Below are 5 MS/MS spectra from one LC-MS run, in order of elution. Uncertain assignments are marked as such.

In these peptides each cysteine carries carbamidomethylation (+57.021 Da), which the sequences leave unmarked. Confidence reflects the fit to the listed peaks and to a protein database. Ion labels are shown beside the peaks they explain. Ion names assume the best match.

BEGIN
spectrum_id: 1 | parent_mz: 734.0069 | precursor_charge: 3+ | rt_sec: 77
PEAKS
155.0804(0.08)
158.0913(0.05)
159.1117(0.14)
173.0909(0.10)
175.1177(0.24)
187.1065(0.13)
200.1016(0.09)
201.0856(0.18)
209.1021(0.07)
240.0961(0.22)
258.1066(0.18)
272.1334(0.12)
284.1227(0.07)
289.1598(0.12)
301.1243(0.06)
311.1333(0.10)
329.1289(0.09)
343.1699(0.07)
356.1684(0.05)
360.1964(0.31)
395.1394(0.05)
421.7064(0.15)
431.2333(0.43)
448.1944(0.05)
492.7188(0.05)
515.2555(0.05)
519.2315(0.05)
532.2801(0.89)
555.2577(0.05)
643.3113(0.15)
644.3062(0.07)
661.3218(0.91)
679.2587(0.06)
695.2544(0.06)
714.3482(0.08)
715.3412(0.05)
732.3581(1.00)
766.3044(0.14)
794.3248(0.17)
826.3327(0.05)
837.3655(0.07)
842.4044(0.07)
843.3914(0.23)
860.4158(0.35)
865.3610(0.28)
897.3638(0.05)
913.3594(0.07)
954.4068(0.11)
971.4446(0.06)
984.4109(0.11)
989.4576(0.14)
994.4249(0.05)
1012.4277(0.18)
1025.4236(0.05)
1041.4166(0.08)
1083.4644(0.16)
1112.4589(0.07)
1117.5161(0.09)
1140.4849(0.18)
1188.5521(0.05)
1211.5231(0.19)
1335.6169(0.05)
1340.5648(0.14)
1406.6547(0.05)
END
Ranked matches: no peptide assigned
Precursor neutral mass: 2198.999 Da

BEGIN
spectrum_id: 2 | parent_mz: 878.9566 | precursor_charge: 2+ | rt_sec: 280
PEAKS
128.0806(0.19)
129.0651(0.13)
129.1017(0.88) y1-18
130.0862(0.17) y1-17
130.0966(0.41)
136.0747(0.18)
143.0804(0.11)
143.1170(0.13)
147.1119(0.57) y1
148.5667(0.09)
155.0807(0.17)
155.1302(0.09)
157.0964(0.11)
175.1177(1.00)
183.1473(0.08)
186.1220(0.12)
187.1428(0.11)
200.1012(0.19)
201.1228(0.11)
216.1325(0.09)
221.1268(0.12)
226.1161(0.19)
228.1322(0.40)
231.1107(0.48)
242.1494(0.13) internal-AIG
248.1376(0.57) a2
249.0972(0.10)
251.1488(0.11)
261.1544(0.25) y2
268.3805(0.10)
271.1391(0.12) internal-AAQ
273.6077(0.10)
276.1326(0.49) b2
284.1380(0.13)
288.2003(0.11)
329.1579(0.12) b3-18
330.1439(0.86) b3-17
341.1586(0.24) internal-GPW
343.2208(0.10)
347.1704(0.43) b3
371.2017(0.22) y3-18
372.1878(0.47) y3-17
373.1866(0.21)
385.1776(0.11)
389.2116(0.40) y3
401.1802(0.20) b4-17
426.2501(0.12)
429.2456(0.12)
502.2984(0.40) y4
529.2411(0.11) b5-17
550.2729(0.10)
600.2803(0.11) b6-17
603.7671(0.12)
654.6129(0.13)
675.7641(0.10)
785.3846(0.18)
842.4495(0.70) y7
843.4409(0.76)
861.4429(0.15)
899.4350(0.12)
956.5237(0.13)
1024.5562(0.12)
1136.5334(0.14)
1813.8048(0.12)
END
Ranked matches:
- QFAAQANAIGPWIQNK | 90%
Precursor neutral mass: 1755.899 Da

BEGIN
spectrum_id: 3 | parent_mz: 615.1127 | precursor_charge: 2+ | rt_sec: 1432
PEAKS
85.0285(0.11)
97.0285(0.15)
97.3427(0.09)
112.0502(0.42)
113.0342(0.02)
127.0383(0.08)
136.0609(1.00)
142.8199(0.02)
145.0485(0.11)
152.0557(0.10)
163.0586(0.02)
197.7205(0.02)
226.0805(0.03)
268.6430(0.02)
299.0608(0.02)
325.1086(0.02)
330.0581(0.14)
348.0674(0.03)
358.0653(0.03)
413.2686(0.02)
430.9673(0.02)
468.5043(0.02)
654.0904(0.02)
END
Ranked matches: no confident match
Precursor neutral mass: 1228.211 Da

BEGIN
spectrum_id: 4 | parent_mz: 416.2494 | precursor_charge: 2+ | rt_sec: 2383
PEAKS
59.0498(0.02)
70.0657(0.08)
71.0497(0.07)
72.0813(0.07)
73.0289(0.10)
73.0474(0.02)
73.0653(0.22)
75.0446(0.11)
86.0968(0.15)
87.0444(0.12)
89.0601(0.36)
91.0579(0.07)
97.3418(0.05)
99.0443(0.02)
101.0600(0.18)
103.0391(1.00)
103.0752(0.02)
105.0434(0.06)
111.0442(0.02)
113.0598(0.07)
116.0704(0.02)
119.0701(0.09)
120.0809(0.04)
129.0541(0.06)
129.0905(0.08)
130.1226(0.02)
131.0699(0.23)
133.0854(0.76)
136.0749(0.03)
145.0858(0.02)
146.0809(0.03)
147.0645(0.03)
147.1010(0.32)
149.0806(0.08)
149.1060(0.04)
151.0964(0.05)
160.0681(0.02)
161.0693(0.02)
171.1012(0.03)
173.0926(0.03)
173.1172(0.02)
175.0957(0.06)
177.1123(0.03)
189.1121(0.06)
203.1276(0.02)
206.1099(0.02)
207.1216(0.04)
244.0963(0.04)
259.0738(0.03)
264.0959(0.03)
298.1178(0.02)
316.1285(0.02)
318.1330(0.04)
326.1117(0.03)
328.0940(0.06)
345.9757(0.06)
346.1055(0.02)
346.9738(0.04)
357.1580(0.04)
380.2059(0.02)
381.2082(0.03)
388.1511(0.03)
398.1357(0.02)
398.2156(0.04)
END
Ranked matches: unidentified
Precursor neutral mass: 830.484 Da

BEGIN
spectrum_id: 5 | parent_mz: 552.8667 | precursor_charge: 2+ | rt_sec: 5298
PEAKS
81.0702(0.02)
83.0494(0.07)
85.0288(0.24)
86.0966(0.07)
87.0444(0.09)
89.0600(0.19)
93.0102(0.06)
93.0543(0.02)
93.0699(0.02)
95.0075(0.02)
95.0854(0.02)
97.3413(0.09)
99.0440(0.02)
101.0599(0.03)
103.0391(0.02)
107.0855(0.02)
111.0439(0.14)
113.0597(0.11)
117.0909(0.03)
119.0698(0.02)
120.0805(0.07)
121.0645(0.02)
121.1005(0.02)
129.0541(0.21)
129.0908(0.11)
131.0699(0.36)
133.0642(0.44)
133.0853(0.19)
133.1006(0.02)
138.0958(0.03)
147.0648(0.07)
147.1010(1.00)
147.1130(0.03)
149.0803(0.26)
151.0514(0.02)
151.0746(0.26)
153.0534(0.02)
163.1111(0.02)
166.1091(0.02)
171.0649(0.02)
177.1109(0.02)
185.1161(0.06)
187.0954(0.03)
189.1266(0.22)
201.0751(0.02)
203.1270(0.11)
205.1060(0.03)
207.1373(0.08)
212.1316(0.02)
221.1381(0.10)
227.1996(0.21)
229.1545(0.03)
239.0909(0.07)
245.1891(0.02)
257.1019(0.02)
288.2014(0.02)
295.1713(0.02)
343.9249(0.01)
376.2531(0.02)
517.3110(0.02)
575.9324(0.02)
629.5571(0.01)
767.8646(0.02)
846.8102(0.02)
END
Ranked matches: not identified
Precursor neutral mass: 1103.719 Da

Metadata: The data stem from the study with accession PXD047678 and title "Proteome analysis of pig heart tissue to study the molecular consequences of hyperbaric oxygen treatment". Species of origin: Sus scrofa domesticus. Sample details: material: heart tissue (left ventricle); treatment: control (normobaric ventilation); extract: Triton X-100 soluble supernatant. Enzyme used for proteolysis: trypsin. Peptides were fragmented with HCD and the spectra were recorded on Q Exactive.